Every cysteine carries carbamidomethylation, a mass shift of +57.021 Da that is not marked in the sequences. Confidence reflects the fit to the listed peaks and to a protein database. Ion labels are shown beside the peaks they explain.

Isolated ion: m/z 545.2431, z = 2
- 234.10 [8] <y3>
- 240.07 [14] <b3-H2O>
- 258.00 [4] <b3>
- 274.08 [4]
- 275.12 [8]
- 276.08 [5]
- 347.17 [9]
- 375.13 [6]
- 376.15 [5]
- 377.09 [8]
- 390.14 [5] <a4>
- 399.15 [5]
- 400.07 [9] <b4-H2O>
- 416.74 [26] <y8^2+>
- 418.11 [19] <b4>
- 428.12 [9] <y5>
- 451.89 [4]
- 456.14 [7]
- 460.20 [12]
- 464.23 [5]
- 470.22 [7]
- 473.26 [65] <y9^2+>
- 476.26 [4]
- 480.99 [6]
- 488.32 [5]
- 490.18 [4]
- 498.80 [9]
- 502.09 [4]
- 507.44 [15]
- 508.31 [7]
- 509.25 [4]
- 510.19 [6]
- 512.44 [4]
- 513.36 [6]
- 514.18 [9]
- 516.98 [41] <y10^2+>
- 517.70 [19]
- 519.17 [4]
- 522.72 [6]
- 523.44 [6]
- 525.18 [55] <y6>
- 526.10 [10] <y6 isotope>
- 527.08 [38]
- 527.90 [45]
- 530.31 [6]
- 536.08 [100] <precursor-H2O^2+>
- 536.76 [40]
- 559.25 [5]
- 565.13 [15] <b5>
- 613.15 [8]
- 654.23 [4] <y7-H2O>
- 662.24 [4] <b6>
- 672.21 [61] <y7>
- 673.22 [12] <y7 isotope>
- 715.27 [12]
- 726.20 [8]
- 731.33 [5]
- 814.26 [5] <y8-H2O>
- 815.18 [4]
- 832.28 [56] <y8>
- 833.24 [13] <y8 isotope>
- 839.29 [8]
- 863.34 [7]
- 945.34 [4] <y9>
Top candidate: GSLCFPHGGTG
Reliability: high, 99%
Mods: only the fixed ones
Chemical formula: C46H68N14O15S
Calculated mass: 1088.4709 Da
Mass error: +0.7 ppm
Bonds covered: 7 of 10
Observed mass: 1088.472 Da

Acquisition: Experimental condition: run type: standard; material: synthetic tryptic peptide pool. Precursors were fragmented using CID; instrument: Orbitrap Fusion ETD. Fragment tolerance: 0.5 m/z. The peptides are synthetic standards.